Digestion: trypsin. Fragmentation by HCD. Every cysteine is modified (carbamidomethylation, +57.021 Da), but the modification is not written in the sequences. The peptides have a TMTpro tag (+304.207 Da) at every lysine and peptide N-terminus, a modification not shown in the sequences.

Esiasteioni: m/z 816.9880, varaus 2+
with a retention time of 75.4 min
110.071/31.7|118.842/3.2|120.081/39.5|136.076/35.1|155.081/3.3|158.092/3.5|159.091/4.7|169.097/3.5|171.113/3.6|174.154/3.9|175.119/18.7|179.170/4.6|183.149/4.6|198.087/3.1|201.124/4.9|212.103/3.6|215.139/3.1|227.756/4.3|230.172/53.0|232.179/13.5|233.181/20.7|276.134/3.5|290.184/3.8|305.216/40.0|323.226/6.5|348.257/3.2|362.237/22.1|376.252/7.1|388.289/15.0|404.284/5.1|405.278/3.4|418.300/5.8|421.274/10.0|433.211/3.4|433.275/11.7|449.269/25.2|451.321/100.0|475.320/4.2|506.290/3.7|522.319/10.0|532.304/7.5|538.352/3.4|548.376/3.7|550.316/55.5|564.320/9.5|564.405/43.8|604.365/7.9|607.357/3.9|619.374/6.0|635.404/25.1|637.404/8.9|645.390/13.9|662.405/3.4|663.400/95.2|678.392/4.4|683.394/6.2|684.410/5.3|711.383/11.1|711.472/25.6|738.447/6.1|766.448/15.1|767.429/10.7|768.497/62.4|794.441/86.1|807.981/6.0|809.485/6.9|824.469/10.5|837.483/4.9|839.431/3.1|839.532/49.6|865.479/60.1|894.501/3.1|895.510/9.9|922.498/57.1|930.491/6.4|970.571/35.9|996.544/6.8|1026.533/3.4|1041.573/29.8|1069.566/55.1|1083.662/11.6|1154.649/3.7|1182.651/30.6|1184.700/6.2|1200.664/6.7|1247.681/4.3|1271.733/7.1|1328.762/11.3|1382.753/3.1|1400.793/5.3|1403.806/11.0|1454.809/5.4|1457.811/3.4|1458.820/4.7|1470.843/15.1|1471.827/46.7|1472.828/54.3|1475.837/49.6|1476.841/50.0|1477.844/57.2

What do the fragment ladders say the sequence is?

Charge 2+ and m/z 816.9880 put the neutral mass of the precursor at 1631.961 Da.

Reading the y ions from the C-terminus, with water plus a proton (19.018) as the start:
y1 451.321: +432.303 = K(+304.21)
y2 564.405: +113.084 = L/I
y3 711.472: +147.067 = F
y4 768.497: +57.025 = G
y5 839.532: +71.035 = A
y6 970.571: +131.039 = M
y7 1083.662: +113.091 = L/I
y8 1184.700: +101.038 = T
y9 1271.733: +87.033 = S
Last y -> MH+ (whole peptide): 361.24 = G with the terminal +304.21

b series read N-terminus first; origin at a proton (1.007):
b1 362.237: +361.230 = G with the terminal +304.21
b2 449.269: +87.032 = S
b3 550.316: +101.047 = T
b4 663.400: +113.084 = L/I
b5 794.441: +131.041 = M
b6 865.479: +71.038 = A
b7 922.498: +57.019 = G
b8 1069.566: +147.068 = F
b9 1182.651: +113.085 = L/I
Mass difference, last b ion to MH+ minus H2O: 432.31 = K(+304.21)

matched_peptide = GSTLMAGFLK; calculated_mass = 1631.957 Da. Telling L from I takes more than these masses.

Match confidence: high
Annotated peaks: 451.321: y1, 564.405: y2, 711.472: y3, 768.497: y4, 839.532: y5, 970.571: y6, 1083.662: y7, 1184.700: y8, 1271.733: y9, 362.237: b1, 449.269: b2, 550.316: b3, 663.400: b4, 794.441: b5, 865.479: b6, 922.498: b7, 1069.566: b8, 1182.651: b9, 532.304: b3-H2O, 645.390: b4-H2O, 421.274: a2, 522.319: a3, 635.404: a4, 766.448: a5, 837.483: a6, 894.501: a7, 1041.573: a8, 807.981: precursor-H2O++, 215.139: int TL, 276.134: int AGF, 433.211: int STLM, 120.081: immonium F, 305.216: whole tag